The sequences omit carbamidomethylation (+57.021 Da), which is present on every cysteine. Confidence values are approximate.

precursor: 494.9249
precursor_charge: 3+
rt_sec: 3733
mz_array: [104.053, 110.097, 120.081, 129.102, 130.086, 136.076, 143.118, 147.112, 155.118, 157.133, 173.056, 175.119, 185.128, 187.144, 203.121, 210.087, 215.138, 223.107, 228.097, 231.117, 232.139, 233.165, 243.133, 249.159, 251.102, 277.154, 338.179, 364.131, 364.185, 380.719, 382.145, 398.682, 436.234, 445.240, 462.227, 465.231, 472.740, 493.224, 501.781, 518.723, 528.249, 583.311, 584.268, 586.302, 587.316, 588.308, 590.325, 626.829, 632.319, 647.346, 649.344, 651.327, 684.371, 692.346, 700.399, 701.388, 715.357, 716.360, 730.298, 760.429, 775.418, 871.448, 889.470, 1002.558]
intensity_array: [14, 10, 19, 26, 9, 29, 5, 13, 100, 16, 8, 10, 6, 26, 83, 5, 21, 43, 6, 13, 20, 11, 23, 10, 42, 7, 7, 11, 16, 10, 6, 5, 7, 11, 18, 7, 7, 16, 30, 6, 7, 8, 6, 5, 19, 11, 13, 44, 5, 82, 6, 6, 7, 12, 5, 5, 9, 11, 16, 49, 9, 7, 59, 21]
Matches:
1. VMSYIEIGKTEGR [99%]
Molecular formula: C64H107N17O21S; Matched intensity: 61%; Backbone bonds with an ion: 11 of 12; Protein's organism: Bacillus atrophaeus; Observed mass: 1481.753 Da; Stretches of unproven order: T10-E11
Peak identities:
y1	175.12
y2	232.14
y4	462.23
y5	590.33
y6	647.35
y7	760.43
y7^2+	380.72
y8	889.47
y8^2+	445.24
y9	1002.56
y9^2+	501.78
y10^2+	583.31
y11^2+	626.83
y12^2+	692.35
b2	231.12
y4-NH3^2+	223.11
y8-H2O^2+	436.23
a2	203.12
internal IE-CO	215.14
internal IE	243.13
internal YI-CO	249.16
internal SY	251.10
internal YI	277.15
internal MSY-H2O	364.13
internal SYI	364.19
internal MSY	382.15
Imm-M	104.05
Imm-Y	136.08

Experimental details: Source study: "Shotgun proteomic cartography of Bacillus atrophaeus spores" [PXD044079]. Organism: Bacillus atrophaeus ATCC 9372. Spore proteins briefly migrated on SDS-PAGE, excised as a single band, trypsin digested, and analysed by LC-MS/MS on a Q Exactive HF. Experimental condition: strain: ATCC 9372; material: spores; extract: SDS-PAGE single band, trypsin digest. Digestion of the proteins employed trypsin. Data were collected on Q Exactive HF.